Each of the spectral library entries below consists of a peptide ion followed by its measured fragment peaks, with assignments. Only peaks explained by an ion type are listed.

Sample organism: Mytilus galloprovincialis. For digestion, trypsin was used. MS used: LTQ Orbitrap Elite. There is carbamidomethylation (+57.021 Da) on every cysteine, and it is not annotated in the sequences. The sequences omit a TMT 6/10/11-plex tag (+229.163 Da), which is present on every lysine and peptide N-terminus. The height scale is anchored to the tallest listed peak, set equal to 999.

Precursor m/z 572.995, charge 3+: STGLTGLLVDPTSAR
[175.119, 104] = y1+
[230.170, 429] = intact tag
[317.202, 60] = b1+
[434.236, 73] = y4+
[475.272, 234] = b3+
[513.279, 80] = y5-H2O+
[514.262, 59] = y5-NH3+
[531.289, 999] = y5+
[560.360, 57] = a4+
[588.355, 216] = b4+
[646.317, 179] = y6+
[689.406, 146] = b5+
[745.383, 267] = y7+
[746.429, 546] = b6+
[831.514, 146] = a7+
[858.471, 119] = y8+
[859.512, 244] = b7+
Confidence in the match: 0.99

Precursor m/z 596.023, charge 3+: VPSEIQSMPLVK
[101.070, 76] = immonium Q
[104.052, 78] = immonium M
[183.150, 181] = int. PL-CO
[198.087, 71] = int. QS-H2O
[211.144, 139] = int. PL
[216.098, 46] = int. QS
[230.170, 594] = intact tag
[301.244, 119] = a1+
[314.134, 75] = int. PSE
[329.239, 366] = b1+
[376.276, 386] = y1+
[475.344, 376] = y2+
[495.313, 59] = b3-H2O+
[513.323, 82] = b3+
[588.430, 165] = y3+
[614.370, 113] = a4+
[642.366, 999] = b4+
[685.482, 841] = y4+
[727.454, 60] = a5+
[755.450, 301] = b5+
[952.527, 107] = b7-H2O+
[1101.572, 87] = b8+
Confidence in the match: 0.99